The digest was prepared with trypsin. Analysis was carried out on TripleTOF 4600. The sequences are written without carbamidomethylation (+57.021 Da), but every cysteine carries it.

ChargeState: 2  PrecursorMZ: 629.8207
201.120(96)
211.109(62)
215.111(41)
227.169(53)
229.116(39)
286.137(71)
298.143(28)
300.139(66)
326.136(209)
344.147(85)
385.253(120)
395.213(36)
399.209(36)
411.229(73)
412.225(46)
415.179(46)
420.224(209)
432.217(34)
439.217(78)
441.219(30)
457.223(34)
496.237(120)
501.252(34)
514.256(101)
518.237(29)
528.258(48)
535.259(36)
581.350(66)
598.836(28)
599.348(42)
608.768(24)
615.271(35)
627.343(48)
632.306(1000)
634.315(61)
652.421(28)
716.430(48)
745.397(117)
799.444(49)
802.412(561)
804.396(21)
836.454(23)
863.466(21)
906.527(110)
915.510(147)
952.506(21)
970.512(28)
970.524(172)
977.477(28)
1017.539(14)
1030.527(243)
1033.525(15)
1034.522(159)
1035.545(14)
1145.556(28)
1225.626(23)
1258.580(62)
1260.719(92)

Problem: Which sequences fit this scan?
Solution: EVDIGIPDSTGR
Chance of being right: 99%

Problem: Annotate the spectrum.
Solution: a2 201.120, b2-H2O 211.109, b2 229.116, b3-H2O 326.136, b3 344.147, y4 420.224, b4-H2O 439.217, b5-H2O 496.237, b5 514.256, y5 535.259, a6 599.348, y6-NH3 615.271, b6 627.343, y6 632.306, y7 745.397, y8 802.412, y9 915.510, y10 1030.527